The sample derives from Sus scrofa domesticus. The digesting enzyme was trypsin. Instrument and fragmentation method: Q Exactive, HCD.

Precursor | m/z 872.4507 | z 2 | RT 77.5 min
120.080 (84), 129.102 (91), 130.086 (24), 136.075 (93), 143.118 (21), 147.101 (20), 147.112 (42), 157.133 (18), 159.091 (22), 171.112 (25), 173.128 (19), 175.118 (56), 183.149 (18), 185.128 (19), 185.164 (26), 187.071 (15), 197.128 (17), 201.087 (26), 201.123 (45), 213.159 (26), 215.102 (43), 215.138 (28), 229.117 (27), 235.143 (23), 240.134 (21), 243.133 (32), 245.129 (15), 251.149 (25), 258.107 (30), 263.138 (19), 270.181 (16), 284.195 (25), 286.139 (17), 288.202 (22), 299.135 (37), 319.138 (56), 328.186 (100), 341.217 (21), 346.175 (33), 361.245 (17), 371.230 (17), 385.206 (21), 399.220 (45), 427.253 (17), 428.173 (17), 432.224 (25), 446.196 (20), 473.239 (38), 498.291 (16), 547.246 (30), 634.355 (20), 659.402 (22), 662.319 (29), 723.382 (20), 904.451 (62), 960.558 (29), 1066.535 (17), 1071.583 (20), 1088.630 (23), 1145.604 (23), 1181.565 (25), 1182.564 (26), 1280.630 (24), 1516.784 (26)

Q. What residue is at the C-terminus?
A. Tyrosine, i.e. Y.

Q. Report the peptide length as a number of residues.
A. 15 residues in total.

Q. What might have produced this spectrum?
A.
1. VDIVAINDPFIDLHY [99%]

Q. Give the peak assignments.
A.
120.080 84 immonium F
129.102 91 n/a
130.086 24 n/a
136.075 93 immonium Y
143.118 21 n/a
147.101 20 n/a
147.112 42 n/a
157.133 18 n/a
159.091 22 n/a
171.112 25 n/a
173.128 19 n/a
175.118 56 n/a
183.149 18 n/a
185.128 19 n/a
185.164 26 n/a
187.071 15 n/a
197.128 17 n/a
201.087 26 n/a
201.123 45 n/a
213.159 26 n/a
215.102 43 b2
215.138 28 n/a
229.117 27 n/a
235.143 23 n/a
240.134 21 n/a
243.133 32 n/a
245.129 15 n/a
251.149 25 n/a
258.107 30 n/a
263.138 19 n/a
270.181 16 n/a
284.195 25 IVA internal
286.139 17 n/a
288.202 22 n/a
299.135 37 n/a
319.138 56 y2
328.186 100 b3
341.217 21 n/a
346.175 33 n/a
361.245 17 n/a
371.230 17 n/a
385.206 21 n/a
399.220 45 DIVA internal
427.253 17 b4
428.173 17 n/a
432.224 25 y3
446.196 20 n/a
473.239 38 DPFI internal
498.291 16 b5
547.246 30 y4
634.355 20 n/a
659.402 22 n/a
662.319 29 n/a
723.382 20 PFIDLH internal
904.451 62 y7
960.558 29 n/a
1066.535 17 n/a
1071.583 20 n/a
1088.630 23 n/a
1145.604 23 n/a
1181.565 25 n/a
1182.564 26 n/a
1280.630 24 n/a
1516.784 26 n/a